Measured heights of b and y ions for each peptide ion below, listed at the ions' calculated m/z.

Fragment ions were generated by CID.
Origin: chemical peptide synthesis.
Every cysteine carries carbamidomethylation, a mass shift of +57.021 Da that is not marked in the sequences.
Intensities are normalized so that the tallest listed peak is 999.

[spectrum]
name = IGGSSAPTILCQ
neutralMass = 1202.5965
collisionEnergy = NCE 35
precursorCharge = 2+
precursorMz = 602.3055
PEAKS
731.376 999 y6 | 784.420 655 b9 | 420.191 612 y3 | 473.235 509 b6 | 1057.535 418 b11 |
897.504 280 b10 | 307.107 270 y2 | 570.288 136 b7 | 802.413 84 y7 | 671.336 79 b8 |
533.275 64 y4 | 402.198 41 b5 | 634.323 34 y5 | 976.477 28 y9 | 889.445 25 y8 |
315.166 22 b4 | 228.134 18 b3 | 1090.520 6 y11 | 171.113 5 b2

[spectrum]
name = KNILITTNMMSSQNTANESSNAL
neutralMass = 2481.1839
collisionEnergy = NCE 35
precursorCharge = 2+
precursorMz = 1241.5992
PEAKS
1176.052 999 b22^2 | 1160.617 830 b10 | 582.397 546 b5 | 1029.576 475 b9 | 1900.801 447 y18 |
1748.867 437 b16 | 1462.739 429 b13 | 1322.582 414 y13 | 1576.782 294 b14 | 1677.830 243 b15 |
1148.518 243 y11 | 1453.622 242 y14 | 1020.459 204 y10 | 839.419 194 b15^2 | 1698.706 191 y16 |
1991.953 189 b18 | 1334.681 187 b12 | 1862.910 183 b17 | 898.536 182 b8 | 996.480 179 b18^2 |
734.332 178 y7 | 1799.753 164 y17 | 784.493 146 b7 | 1140.533 146 b21^2 | 1083.512 130 b20^2 |
469.313 127 b4 | 1584.663 115 y15 | 906.416 98 y9 | 683.445 88 b6 | 491.246 85 y5 |
805.369 82 y8 | 620.289 79 y6 | 1247.649 73 b11 | 874.937 37 b16^2 | 404.214 34 y4 |
624.328 24 b11^2 | 356.229 9 b3

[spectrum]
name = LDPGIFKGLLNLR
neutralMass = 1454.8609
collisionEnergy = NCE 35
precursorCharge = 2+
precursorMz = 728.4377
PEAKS
614.382 999 y11^2 | 685.436 52 y6 | 960.599 33 y8 | 813.531 18 y7 | 671.896 13 y12^2 |
643.345 12 b6 | 496.277 9 b5 | 515.330 7 y4 | 584.840 6 b11^2 | 565.856 6 y10^2 |
402.246 6 y3 | 628.414 5 y5 | 383.193 4 b4 | 941.545 4 b9 | 537.345 3 y9^2 |
1054.630 3 b10 | 480.803 3 y8^2 | 1227.757 3 y11 | 828.461 2 b8 | 1073.683 2 y9 |
1281.757 2 b12 | 771.440 2 b7 | 1130.704 1 y10 | 288.203 1 y2 | 407.269 1 y7^2 |
641.382 1 b12^2 | 386.224 1 b7^2 | 1168.672 1 b11 | 343.221 1 y6^2 | 229.118 1 b2 |
471.276 1 b9^2 | 326.171 1 b3 | 1342.784 1 y12

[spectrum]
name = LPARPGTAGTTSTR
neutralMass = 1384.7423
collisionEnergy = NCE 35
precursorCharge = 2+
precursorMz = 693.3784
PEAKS
948.474 999 y10 | 438.282 314 b4 | 552.791 143 y11^2 | 1211.638 101 b13 | 636.836 91 y13^2 |
622.315 85 y6 | 1110.590 79 b12 | 588.310 71 y12^2 | 592.357 62 b6 | 535.335 56 b5 |
1023.558 54 b11 | 851.422 53 y9 | 922.510 44 b10 | 464.246 43 y4 | 764.441 42 b8 |
794.400 42 y8 | 363.199 38 y3 | 276.167 35 y2 | 821.463 27 b9 | 512.283 22 b11^2 |
565.294 21 y5 | 282.181 20 b3 | 461.759 18 b10^2 | 211.144 18 b2 | 347.180 15 y7^2 |
347.206 15 b7^2 | 1104.576 6 y11 | 1272.666 5 y13 | 1175.613 5 y12 | 411.235 5 b9^2 |
426.215 4 y9^2

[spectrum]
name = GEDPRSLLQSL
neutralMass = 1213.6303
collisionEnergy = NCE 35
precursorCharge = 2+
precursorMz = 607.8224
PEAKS
542.275 999 b10^2 | 996.511 495 b9 | 868.452 366 b8 | 498.759 354 b9^2 | 219.134 223 y2 |
457.277 186 y8^2 | 755.368 174 b7 | 913.547 130 y8 | 514.790 106 y9^2 | 555.252 106 b5 |
347.193 104 y3 | 460.277 101 y4 | 302.098 79 b3 | 1028.573 57 y9 | 579.312 51 y10^2 |
187.071 45 b2 | 1083.543 33 b10 | 660.393 32 y6 | 434.730 23 b8^2 | 642.284 17 b6 |
816.494 12 y7 | 278.130 11 b5^2 | 573.361 8 y5 | 378.188 7 b7^2 | 399.151 4 b4

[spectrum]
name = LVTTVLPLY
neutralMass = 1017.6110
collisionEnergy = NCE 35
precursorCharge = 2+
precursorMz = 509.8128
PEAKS
392.218 999 y3 | 627.408 668 b6 | 837.544 337 b8 | 182.081 250 y1 | 295.165 193 y2 |
415.255 67 b4 | 806.466 60 y7 | 724.460 60 b7 | 505.302 52 y4 | 213.160 41 b2 |
314.207 28 b3 | 514.324 24 b5 | 604.370 20 y5 | 705.418 18 y6 | 905.534 7 y8

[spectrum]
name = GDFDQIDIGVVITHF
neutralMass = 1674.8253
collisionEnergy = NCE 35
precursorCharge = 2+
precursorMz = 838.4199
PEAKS
755.880 999 b14^2 | 772.435 450 y7 | 616.345 307 y5 | 1000.546 287 y9 | 904.405 202 b8 |
517.277 175 y4 | 1060.495 172 b10 | 1159.563 163 b11 | 1113.630 140 y10 | 676.294 113 b6 |
791.321 110 b7 | 885.519 103 y8 | 715.414 78 y6 | 563.210 68 b5 | 752.396 67 y13^2 |
443.263 58 y8^2 | 404.193 57 y3 | 961.426 53 b9 | 1272.647 42 b12 | 435.151 39 b4 |
1356.716 35 y12 | 1373.695 25 b13 | 1241.689 24 y11 | 303.145 22 y2 | 557.319 13 y10^2 |
320.124 11 b3 | 621.348 10 y11^2 | 1510.754 6 b14 | 1618.811 2 y14

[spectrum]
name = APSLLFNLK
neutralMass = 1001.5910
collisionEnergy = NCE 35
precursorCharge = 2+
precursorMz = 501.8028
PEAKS
466.284 999 y8^2 | 634.392 523 y5 | 834.508 471 y7 | 521.308 420 y4 | 482.297 152 b5 |
747.476 130 y6 | 374.240 89 y3 | 374.242 89 y6^2 | 369.213 88 b4 | 169.097 84 b2 |
256.129 45 b3 | 856.493 39 b8 | 417.758 38 y7^2 | 629.366 37 b6 | 260.197 37 y2 |
743.409 28 b7 | 931.561 20 y8 | 317.700 12 y5^2 | 147.113 11 y1 | 261.158 6 y4^2

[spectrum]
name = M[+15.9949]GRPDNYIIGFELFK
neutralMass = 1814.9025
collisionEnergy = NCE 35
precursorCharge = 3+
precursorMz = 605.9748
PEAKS
482.221 999 b8^2 | 853.482 828 y7 | 740.398 758 y6 | 538.763 559 b9^2 | 427.245 348 y7^2 |
850.351 323 b7 | 963.435 291 b8 | 425.679 264 b7^2 | 567.274 221 b10^2 | 683.376 151 y5 |
835.406 141 b14^2 | 761.872 130 b13^2 | 483.787 120 y8^2 | 705.330 67 b12^2 | 966.566 67 y8 |
536.308 45 y4 | 294.181 36 y2 | 573.245 32 b5 | 640.808 29 b11^2 | 687.288 29 b6 |
565.318 28 y9^2 | 407.265 16 y3 | 344.148 15 b6^2 | 361.165 13 b3 | 342.192 12 y5^2 |
622.340 10 y10^2 | 728.380 9 y12^2 | 458.218 8 b4 | 806.430 6 y13^2 | 1076.519 4 b9 |
205.064 3 b2 | 1133.541 2 b10 | 181.086 2 b3^2 | 1280.609 1 b11 | 204.136 1 y3^2 |
287.126 1 b5^2 | 1129.629 1 y9 | 1358.699 1 y11 | 1243.672 1 y10 | 1522.736 1 b13

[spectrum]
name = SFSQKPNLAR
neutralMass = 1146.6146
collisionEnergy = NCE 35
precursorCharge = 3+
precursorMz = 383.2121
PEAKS
457.264 999 y8^2 | 235.108 152 b2 | 413.748 24 y7^2 | 349.719 11 y6^2 | 530.799 9 y9^2 |
322.140 8 b3 | 285.672 5 y5^2 | 570.336 4 y5 | 359.240 2 y3 | 578.293 1 b5 |
289.650 1 b5^2 | 246.156 1 y2 | 450.198 1 b4 | 175.119 1 y1 | 180.124 1 y3^2 |
698.431 1 y6 | 338.177 1 b6^2 | 237.145 1 y4^2 | 473.283 1 y4 | 395.198 1 b7^2

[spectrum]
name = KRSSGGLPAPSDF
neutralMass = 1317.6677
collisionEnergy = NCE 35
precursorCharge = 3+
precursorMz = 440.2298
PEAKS
577.302 999 b12^2 | 427.746 273 b9^2 | 519.788 145 b11^2 | 465.198 100 y4 | 166.086 89 y1 |
281.113 39 y2 | 476.272 20 b10^2 | 343.701 10 b7^2 | 633.288 5 y6 | 368.145 5 y3 |
392.227 4 b8^2 | 536.235 1 y5 | 686.394 1 b7 | 516.289 1 b5 | 459.267 1 b4 |
573.310 1 b6 | 854.484 1 b9 | 783.447 1 b8 | 372.235 1 b3 | 230.137 1 b4^2 |
746.372 1 y7 | 287.159 1 b6^2 | 285.203 1 b2 | 143.105 1 b2^2 | 803.393 1 y8

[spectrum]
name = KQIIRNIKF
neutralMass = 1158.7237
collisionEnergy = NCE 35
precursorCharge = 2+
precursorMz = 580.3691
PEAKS
497.830 999 b8^2 | 516.322 687 y8^2 | 866.557 287 b7 | 483.329 235 b4 | 433.782 135 b7^2 |
903.577 114 y7 | 1031.636 99 y8 | 677.409 83 y5 | 994.652 74 b8 | 790.493 68 y6 |
294.181 55 y2 | 370.245 55 b3 | 452.292 52 y7^2 | 521.308 48 y4 | 407.265 41 y3 |
639.430 33 b5 | 261.158 32 y4^2 | 242.168 32 b4^2 | 753.473 32 b6 | 257.161 26 b2 |
377.240 20 b6^2 | 166.086 18 y1 | 320.219 17 b5^2 | 339.208 10 y5^2

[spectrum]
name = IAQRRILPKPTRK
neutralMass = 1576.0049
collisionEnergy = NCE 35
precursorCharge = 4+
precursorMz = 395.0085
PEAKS
426.282 999 b7^2 | 538.856 516 b9^2 | 501.314 394 y4 | 477.640 334 b12^3 | 251.161 220 y4^2 |
474.809 112 b8^2 | 242.826 91 y6^3 | 284.524 84 b7^3 | 404.262 70 y3 | 369.740 58 b6^2 |
313.187 57 b3 | 313.198 57 b5^2 | 370.249 30 y9^3 | 469.288 27 b4 | 316.875 16 b8^3 |
488.648 15 y12^3 | 303.214 9 y2 | 185.128 8 b2 | 246.829 8 b6^3 | 425.607 8 b11^3 |
629.409 7 y5 | 422.282 7 y10^3 | 420.277 6 y7^2 | 147.113 5 y1 | 587.383 3 b10^2 |
554.869 3 y9^2 | 625.389 2 b5 | 637.906 2 b11^2 | 726.462 2 y6 | 738.473 1 b6 |
315.208 1 y5^2 | 209.135 1 b5^3 | 851.557 1 b7 | 235.148 1 b4^2 | 280.520 1 y7^3 |
202.634 1 y3^2 | 210.475 1 y5^3 | 318.215 1 y8^3 | 839.546 1 y7 | 948.610 1 b8 |
732.468 1 y12^2 | 952.630 1 y8 | 152.111 1 y2^2